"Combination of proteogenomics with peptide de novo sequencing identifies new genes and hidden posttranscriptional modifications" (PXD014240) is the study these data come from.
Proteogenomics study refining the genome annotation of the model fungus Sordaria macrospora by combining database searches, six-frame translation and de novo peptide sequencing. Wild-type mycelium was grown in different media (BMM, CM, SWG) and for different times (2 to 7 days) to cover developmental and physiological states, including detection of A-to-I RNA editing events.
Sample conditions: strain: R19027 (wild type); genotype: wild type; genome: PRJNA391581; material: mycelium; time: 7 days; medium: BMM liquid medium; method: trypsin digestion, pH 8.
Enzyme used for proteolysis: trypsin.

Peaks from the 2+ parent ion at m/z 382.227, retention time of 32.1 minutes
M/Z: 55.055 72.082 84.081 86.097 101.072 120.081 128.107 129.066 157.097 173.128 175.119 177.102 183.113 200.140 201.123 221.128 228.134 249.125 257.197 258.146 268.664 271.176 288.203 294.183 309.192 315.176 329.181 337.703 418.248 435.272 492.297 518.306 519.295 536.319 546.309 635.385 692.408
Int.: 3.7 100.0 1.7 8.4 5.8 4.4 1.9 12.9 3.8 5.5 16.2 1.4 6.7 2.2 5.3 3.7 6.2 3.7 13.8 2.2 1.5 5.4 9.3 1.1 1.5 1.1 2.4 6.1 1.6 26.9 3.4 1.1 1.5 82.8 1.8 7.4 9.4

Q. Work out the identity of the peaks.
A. y1 at 175.119, y2 at 288.203, y3 at 435.272, y4 at 536.319, y4++ at 268.664, y5 at 635.385, y6 at 692.408, b2 at 129.066, b3 at 228.134, b4 at 329.181, y2-NH3 at 271.176, y3-NH3 at 418.248, y4-H2O at 518.306, y4-NH3 at 519.295, y5-H2O++ at 309.192, y6-H2O++ at 337.703, a2 at 101.072, a3 at 200.140, int. GV at 157.097, int. VT-CO at 173.128, int. VT-H2O at 183.113, int. VT at 201.123, int. TF-CO at 221.128, int. TF at 249.125, int. GVT at 258.146, immonium V at 72.082, immonium L/I at 86.097, immonium F at 120.081

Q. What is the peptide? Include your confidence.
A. AGVTFLR, confident

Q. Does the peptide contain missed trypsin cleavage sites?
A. None present.